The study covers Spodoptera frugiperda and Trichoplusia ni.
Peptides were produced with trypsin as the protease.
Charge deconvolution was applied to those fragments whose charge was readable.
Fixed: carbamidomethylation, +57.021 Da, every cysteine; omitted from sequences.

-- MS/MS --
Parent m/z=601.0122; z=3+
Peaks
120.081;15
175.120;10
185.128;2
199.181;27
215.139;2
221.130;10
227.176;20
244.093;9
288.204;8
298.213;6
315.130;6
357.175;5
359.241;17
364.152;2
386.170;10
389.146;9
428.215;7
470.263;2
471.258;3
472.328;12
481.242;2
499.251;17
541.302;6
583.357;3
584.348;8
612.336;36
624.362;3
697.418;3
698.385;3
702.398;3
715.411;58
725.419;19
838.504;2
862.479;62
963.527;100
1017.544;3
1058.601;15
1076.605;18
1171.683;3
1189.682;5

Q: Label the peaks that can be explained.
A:
120.081,imm(F)
175.120,y1
185.128,int. LA
199.181,a2
215.139,int. LT
227.176,b2
244.093,int. DQ
288.204,y2
298.213,b3
315.130,int. AGGE
357.175,int. DQL
359.241,y3
364.152,int. TFD
428.215,int. DQLA
472.328,y4
583.357,y5-NH3
612.336,b7
698.385,y6-NH3
715.411,y6
725.419,b8
838.504,b9
862.479,y7
963.527,y8
1058.601,y9-H2O
1076.605,y9
1171.683,y10-H2O

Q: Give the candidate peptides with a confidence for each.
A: ILAAGGEILTFDQLALR
Reliability: very strong, 99%